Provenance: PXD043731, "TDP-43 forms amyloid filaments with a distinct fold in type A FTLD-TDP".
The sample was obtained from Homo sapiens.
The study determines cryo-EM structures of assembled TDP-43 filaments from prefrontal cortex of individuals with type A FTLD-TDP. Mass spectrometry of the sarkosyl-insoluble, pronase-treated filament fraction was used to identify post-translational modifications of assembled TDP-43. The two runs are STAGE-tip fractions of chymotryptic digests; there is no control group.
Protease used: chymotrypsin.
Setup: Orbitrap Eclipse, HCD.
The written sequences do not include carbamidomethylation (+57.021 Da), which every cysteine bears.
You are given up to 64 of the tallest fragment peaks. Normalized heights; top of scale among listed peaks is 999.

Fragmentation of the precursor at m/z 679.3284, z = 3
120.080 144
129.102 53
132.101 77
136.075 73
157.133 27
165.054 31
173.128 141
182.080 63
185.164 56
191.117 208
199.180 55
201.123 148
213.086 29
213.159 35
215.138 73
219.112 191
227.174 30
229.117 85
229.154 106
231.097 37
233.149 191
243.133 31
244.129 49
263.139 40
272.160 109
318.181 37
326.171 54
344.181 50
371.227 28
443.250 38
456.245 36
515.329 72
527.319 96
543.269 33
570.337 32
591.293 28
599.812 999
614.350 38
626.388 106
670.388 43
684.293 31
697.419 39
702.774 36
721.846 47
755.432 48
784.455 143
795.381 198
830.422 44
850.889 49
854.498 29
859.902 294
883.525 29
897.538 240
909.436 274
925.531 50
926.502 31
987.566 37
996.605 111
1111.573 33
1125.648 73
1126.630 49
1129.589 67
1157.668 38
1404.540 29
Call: AFVEFEDPRDAEDAVRGL (90%)
Molecular formula: C89H134N24O31
Protein match: Serine/arginine-rich splicing factor 7 (SRSF7, Q16629)
Organism: Homo sapiens
Precursor neutral mass: 2034.963 Da
Order taken from the database: A1-F2, E6-D7, P8-D13, A14-G17
Peak assignments: y1 = 132.101 | y5 = 515.329 | y11²⁺ = 599.812 | y13²⁺ = 721.846 | y14²⁺ = 795.381 | y15²⁺ = 859.902 | y16²⁺ = 909.436 | b2 = 219.112 | b3 = 318.181 | y11-NH3²⁺ = 591.293 | y15-H2O²⁺ = 850.889 | a2 = 191.117 | int. VE-CO = 201.123 | int. DP = 213.086 | int. VE = 229.117 | int. PRDAED = 684.293 | imm. F = 120.080